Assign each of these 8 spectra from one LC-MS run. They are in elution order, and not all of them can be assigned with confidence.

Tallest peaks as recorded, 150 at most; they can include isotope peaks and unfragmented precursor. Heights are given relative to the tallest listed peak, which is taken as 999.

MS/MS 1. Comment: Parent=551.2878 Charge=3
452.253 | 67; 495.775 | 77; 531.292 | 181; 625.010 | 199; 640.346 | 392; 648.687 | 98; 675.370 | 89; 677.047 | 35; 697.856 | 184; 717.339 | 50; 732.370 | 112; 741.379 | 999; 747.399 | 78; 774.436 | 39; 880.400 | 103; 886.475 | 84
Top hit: AVSDFAASPSTSISRR [0.90]
PTMs: none; Elemental formula: C69H114N22O25; Precursor error: +5.5 ppm; Explained intensity: 75%
Interpreted peaks:
| m/z | ion |
|---|---|
| 452.253 | y8^2 |
| 495.775 | y9^2 |
| 531.292 | y10^2 |
| 640.346 | y12^2 |
| 697.856 | y13^2 |
| 741.379 | y14^2 |
| 886.475 | y8-17 |
| 732.370 | y14-18^2 |
Probable second peptide in the scan: SERWSAYVEDGKVK [z=3] - y6 675.370, b6 717.339, y7 774.436, b7 880.400

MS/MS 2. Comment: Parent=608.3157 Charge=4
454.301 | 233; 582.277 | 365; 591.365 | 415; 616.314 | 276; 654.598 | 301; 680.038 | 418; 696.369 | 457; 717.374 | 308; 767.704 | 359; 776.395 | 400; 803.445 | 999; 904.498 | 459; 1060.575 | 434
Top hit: YETPAHTDIDKVGVTPDHPLPK [0.60]; alternatively something else [0.40]
Interpreted peaks:
| m/z | ion |
|---|---|
| 454.301 | y4 |
| 591.365 | y5 |
| 803.445 | y7 |
| 904.498 | y8 |
| 1060.575 | y10 |

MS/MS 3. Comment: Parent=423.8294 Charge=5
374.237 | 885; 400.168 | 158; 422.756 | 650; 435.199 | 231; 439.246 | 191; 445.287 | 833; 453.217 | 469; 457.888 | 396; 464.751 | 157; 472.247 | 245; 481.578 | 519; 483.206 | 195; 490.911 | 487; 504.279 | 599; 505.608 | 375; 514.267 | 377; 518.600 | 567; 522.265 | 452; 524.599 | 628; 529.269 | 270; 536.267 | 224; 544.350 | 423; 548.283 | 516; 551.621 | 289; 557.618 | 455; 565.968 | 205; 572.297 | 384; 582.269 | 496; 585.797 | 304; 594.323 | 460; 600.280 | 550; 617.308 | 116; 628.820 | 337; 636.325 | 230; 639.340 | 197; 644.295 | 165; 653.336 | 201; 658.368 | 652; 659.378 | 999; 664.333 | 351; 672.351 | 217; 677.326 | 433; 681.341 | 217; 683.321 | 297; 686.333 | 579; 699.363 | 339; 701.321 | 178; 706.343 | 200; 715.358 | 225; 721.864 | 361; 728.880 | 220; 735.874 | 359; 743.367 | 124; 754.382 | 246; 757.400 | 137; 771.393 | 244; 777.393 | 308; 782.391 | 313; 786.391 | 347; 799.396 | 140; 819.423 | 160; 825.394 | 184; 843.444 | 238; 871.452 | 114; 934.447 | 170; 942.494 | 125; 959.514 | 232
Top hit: TVHDFTVKDIDGKDVALNK [0.99]
PTMs: none; Elemental formula: C93H151N25O31; Precursor error: +4.6 ppm; Explained intensity: 46%
Interpreted peaks:
| m/z | ion |
|---|---|
| 374.237 | y3 |
| 445.287 | y4 |
| 544.350 | y5 |
| 659.378 | y6 |
| 959.514 | y9 |
| 594.323 | y11^2 |
| 658.368 | y12^2 |
| 439.246 | y12^3 |
| 453.217 | b4 |
| 600.280 | b5 |
| 701.321 | b6 |
| 464.751 | b8^2 |
| 522.265 | b9^2 |
| 636.325 | b11^2 |
| 728.880 | b13^2 |
| 786.391 | b14^2 |
| 524.599 | b14^3 |
| 557.618 | b15^3 |
| 871.452 | b16^2 |
| 942.494 | y9-17 |
| 585.797 | y11-17^2 |
| 435.199 | b4-18 |
| 582.269 | b5-18 |
| 683.321 | b6-18 |
| 782.391 | b7-18 |
| 777.393 | b14-18^2 |

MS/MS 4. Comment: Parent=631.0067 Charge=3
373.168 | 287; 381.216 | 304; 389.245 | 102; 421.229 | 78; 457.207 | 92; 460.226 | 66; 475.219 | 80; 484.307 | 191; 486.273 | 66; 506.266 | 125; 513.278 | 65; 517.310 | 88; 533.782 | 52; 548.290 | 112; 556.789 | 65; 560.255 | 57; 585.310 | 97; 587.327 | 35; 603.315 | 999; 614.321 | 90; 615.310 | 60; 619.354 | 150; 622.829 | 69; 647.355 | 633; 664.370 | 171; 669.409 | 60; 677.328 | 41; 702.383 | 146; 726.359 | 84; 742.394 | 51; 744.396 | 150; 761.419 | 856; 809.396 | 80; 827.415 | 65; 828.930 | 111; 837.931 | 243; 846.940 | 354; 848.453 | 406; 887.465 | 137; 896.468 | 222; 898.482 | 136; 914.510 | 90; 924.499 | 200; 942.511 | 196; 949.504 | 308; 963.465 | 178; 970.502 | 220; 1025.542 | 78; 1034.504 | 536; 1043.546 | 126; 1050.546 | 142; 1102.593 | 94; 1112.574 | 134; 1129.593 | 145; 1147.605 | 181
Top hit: VVERYPPTTSPFQIEK [0.99]
PTMs: none; Elemental formula: C87H135N21O26; Precursor error: +5.0 ppm; Explained intensity: 59%
Interpreted peaks:
| m/z | ion |
|---|---|
| 389.245 | y3 |
| 664.370 | y5 |
| 761.419 | y6 |
| 381.216 | y6^2 |
| 848.453 | y7 |
| 949.504 | y8 |
| 1050.546 | y9 |
| 1147.605 | y10 |
| 622.829 | y11^2 |
| 846.940 | y14^2 |
| 896.468 | y15^2 |
| 647.355 | b5 |
| 744.396 | b6 |
| 421.229 | b7^2 |
| 942.511 | b8 |
| 1043.546 | b9 |
| 614.321 | b11^2 |
| 1129.593 | y10-18 |
| 837.931 | y14-18^2 |
| 887.465 | y15-18^2 |
| 924.499 | b8-18 |
| 1025.542 | b9-18 |
| 513.278 | b9-18^2 |
| 1112.574 | b10-18 |
| 556.789 | b10-18^2 |
| 619.354 | a5 |
| 914.510 | a8 |
| 486.273 | int PFQI |
| 615.310 | int PFQIE |
Probable second peptide in the scan: NIANM[Oxidation]VPPFDK [z=2] - y4 506.266, b5 560.255, y5 603.315, y6 702.383, y8 963.465, y9 1034.504

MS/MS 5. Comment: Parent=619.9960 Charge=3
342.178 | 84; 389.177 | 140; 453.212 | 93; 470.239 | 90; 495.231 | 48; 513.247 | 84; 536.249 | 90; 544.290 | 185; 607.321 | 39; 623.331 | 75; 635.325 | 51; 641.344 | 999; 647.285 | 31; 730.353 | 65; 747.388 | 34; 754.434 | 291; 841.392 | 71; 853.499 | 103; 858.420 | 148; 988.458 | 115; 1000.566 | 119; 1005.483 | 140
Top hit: AGNVQPYQFVLPPNWK [0.99]
PTMs: none; Elemental formula: C89H128N22O22; Precursor error: +4.7 ppm; Explained intensity: 83%; Protein's organism: Arabidopsis thaliana
Interpreted peaks:
| m/z | ion |
|---|---|
| 544.290 | y4 |
| 641.344 | y5 |
| 754.434 | y6 |
| 853.499 | y7 |
| 1000.566 | y8 |
| 342.178 | b4 |
| 470.239 | b5 |
| 730.353 | b7 |
| 858.420 | b8 |
| 1005.483 | b9 |
| 453.212 | b5-17 |
| 841.392 | b8-17 |
| 988.458 | b9-17 |
| 635.325 | int PYQFV |

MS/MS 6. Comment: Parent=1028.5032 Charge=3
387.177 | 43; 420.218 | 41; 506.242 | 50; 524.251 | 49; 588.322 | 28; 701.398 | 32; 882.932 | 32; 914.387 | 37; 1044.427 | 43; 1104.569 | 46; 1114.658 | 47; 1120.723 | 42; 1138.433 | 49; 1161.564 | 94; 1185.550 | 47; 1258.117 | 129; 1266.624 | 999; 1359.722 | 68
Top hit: GLM[Oxidation]SFPLDGNNSTDFIEDWVKIC[Carbamidomethyl]LPAK [0.60]; alternatively something else [0.40]
Interpreted peaks:
| m/z | ion |
|---|---|
| 588.322 | y5 |
| 701.398 | y6 |
| 1114.658 | y9 |
| 1161.564 | y20^2 |
| 1266.624 | y22^2 |
| 1258.117 | y22-17^2 |
| 387.177 | b4-18 |

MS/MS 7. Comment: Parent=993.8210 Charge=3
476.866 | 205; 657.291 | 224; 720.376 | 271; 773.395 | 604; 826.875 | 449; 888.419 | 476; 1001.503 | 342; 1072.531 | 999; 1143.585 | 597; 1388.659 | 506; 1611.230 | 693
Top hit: GFGFVQMSNENEVNVAIAALDGQNLEGR [0.60]; alternatively something else [0.40]
Interpreted peaks:
| m/z | ion |
|---|---|
| 773.395 | y7 |
| 888.419 | y8 |
| 1001.503 | y9 |
| 1072.531 | y10 |
| 1143.585 | y11 |

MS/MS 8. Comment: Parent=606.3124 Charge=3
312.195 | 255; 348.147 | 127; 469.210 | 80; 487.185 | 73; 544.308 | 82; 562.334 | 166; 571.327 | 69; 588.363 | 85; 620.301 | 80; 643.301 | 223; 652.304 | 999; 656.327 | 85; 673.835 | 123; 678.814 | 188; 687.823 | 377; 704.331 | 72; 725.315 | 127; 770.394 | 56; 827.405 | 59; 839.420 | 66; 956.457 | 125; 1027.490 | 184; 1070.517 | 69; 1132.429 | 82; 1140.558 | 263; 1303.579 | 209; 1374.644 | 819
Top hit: M[Oxidation]SLEQVLHSFDALPLT [0.60]; alternatively something else [0.40]
Interpreted peaks:
| m/z | ion |
|---|---|
| 704.331 | b6 |
| 652.304 | b11^2 |
| 1374.644 | b12 |
| 687.823 | b12^2 |
| 312.195 | y3-18 |
| 643.301 | b11-18^2 |
| 678.814 | b12-18^2 |

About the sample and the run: The origin of the sample is Arabidopsis thaliana. Sample conditions: strain: Col-0; time: 2.5 weeks growth; medium: soil, 16 hour photoperiod. Peptides were generated by digestion with trypsin. The measurements were made on Q Exactive.